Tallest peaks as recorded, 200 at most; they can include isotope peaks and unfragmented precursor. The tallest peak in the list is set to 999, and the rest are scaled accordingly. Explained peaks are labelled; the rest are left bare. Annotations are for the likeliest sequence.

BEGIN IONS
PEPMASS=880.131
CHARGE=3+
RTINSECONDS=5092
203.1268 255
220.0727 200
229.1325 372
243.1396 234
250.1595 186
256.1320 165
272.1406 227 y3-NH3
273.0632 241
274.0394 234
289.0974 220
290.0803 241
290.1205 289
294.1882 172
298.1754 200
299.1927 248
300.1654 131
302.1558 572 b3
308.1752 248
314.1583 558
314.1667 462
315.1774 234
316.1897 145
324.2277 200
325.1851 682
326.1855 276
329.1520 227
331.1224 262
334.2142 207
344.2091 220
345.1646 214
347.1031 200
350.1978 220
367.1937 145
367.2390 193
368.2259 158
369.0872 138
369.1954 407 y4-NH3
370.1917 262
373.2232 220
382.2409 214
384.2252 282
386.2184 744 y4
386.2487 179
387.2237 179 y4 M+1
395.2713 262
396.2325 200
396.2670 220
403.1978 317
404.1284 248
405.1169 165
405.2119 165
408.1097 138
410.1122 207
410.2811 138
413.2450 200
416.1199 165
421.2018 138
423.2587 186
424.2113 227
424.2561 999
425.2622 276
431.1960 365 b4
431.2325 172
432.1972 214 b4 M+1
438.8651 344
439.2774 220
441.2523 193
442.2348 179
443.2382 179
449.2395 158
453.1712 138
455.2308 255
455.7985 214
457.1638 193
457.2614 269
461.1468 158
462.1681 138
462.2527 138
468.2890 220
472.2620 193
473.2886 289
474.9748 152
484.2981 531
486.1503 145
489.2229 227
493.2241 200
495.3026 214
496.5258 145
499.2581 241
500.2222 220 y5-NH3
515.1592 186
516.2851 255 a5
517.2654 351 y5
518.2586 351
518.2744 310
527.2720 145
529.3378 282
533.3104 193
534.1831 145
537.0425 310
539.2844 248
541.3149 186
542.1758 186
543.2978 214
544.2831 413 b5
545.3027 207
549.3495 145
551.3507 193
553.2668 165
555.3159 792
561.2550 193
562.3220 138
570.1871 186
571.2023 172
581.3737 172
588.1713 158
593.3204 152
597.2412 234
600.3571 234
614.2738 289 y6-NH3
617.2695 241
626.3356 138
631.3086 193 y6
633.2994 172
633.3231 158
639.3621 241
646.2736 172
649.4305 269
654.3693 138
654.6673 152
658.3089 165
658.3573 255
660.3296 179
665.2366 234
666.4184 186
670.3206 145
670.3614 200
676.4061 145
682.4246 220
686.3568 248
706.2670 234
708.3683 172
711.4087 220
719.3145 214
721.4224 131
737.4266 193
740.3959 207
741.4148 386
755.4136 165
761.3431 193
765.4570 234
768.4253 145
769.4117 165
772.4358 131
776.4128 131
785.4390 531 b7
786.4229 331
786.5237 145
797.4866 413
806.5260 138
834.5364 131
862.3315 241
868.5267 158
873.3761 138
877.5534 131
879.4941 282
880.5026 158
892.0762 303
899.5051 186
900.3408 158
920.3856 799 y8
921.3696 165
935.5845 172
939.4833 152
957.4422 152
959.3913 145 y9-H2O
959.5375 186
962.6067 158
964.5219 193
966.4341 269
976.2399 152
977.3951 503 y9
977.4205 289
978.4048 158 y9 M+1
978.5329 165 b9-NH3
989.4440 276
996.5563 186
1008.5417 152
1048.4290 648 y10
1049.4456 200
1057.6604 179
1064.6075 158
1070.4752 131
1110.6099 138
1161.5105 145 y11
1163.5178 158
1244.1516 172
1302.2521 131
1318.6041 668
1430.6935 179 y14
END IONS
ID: MVAELQLPINVIGVLAGC[+57.0215]ENMPGGR
Estimated probability: 90%
Modified residues: carbamidomethylation on C18
Formula: C113H192N32O34S3
Calculated mass: 2637.3441 Da
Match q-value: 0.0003
Measured neutral mass: 2637.371 Da
Residues the ladder does not order: M1-A3, Q6-L7, P8-V11, I12-V14, C18-E19, P22-R25

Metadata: Peptides were produced with trypsin as the protease.